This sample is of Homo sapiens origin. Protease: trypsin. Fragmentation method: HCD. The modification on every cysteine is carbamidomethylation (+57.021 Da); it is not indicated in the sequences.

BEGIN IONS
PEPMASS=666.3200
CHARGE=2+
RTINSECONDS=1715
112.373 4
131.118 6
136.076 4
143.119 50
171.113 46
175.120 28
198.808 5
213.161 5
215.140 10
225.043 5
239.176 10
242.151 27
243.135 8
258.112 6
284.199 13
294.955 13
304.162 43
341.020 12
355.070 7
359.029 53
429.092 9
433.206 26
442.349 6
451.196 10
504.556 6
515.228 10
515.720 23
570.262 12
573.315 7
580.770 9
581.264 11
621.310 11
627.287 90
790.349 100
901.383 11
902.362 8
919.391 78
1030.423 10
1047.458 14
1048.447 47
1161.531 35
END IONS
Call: AVLQ(deam)EYGHEER
Assignment confidence: high, 98%
Modified residues: deamidation on Q4 | Formula: C57H86N16O21 | Error: +7.6 ppm | Measured neutral mass: 1330.625 Da | Order taken from the database: A1-V2
Peak identities:
136.08: immonium Y
143.12: a2
171.11: b2
175.12: y1
213.16: int. VL
215.14: int. LQ(deam)-CO
243.14: int. LQ(deam)
284.20: b3
304.16: y2
433.21: y3
451.20: y7-H2O++
515.72: y8-H2O++
570.26: y4
581.26: y9++
627.29: y5
790.35: y6
901.38: y7-H2O
902.36: y7-NH3
919.39: y7
1030.42: y8-H2O
1048.45: y8
1161.53: y9